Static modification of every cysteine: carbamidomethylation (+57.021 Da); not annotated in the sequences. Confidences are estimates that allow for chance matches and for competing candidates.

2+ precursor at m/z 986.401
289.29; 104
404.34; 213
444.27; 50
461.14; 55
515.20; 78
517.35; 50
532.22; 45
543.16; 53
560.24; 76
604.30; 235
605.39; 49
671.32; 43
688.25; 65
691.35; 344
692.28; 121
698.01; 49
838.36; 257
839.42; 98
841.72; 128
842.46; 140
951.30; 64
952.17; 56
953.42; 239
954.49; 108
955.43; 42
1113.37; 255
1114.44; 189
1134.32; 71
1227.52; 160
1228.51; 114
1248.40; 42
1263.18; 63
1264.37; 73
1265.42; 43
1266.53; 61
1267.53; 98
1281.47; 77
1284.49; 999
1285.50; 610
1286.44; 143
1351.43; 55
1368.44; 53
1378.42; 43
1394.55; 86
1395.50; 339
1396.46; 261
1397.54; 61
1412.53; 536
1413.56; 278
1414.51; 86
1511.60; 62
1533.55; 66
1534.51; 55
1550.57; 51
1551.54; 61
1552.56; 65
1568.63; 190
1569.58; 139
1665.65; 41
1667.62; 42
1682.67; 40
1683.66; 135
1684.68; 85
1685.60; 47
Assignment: CENGVQGNCDFSSIDNR
Reliability: 99%
PTMs: only the fixed ones | Chemical formula: C76H118N26O32S2 | Calculated monoisotopic mass: 1970.7847 Da | Matched intensity: 85% | Bond coverage: 13 of 16
Assignments:
289.29; 104 y2
404.34; 213 y3
444.27; 50 b4-NH3
461.14; 55 b4
515.20; 78 unknown
517.35; 50 y4
532.22; 45 a5
543.16; 53 b5-NH3
560.24; 76 b5
604.30; 235 y5
605.39; 49 y5 13C
671.32; 43 b6-NH3
688.25; 65 b6
691.35; 344 y6
692.28; 121 y6 13C
698.01; 49 unknown
838.36; 257 y7
839.42; 98 y7 13C
841.72; 128 y15^2
842.46; 140 unknown
951.30; 64 unknown
952.17; 56 unknown
953.42; 239 y8
954.49; 108 y8 13C
955.43; 42 unknown
1113.37; 255 y9
1114.44; 189 y9 13C
1134.32; 71 b10
1227.52; 160 y10
1228.51; 114 y10 13C
1248.40; 42 unknown
1263.18; 63 unknown
1264.37; 73 b11-NH3
1265.42; 43 b11-NH3 13C
1266.53; 61 y11-H2O
1267.53; 98 y11-NH3
1281.47; 77 b11
1284.49; 999 y11
1285.50; 610 y11 13C
1286.44; 143 unknown
1351.43; 55 b12-NH3
1368.44; 53 b12
1378.42; 43 unknown
1394.55; 86 y12-H2O
1395.50; 339 y12-NH3
1396.46; 261 y12-NH3 13C
1397.54; 61 unknown
1412.53; 536 y12
1413.56; 278 y12 13C
1414.51; 86 unknown
1511.60; 62 y13
1533.55; 66 unknown
1534.51; 55 unknown
1550.57; 51 unknown
1551.54; 61 b14-NH3
1552.56; 65 b14-NH3 13C
1568.63; 190 y14 or b14
1569.58; 139 unknown
1665.65; 41 unknown
1667.62; 42 unknown
1682.67; 40 y15
1683.66; 135 b15
1684.68; 85 b15 13C
1685.60; 47 unknown

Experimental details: The origin of the sample is Drosophila melanogaster. Experimental condition: material: whole larvae; genotype: act-Gal4, Gal80ts > UAS-Ihog-RFP; treatment: RFP-Trap pull-down of Ihog-RFP; time: 18 h transgene expression; extract: RFP-Trap immunoprecipitate. The protease here was trypsin. Spectra from LTQ Orbitrap Velos, fragmentation method CID. Fragment masses are of low resolution, good to about 0.5 m/z.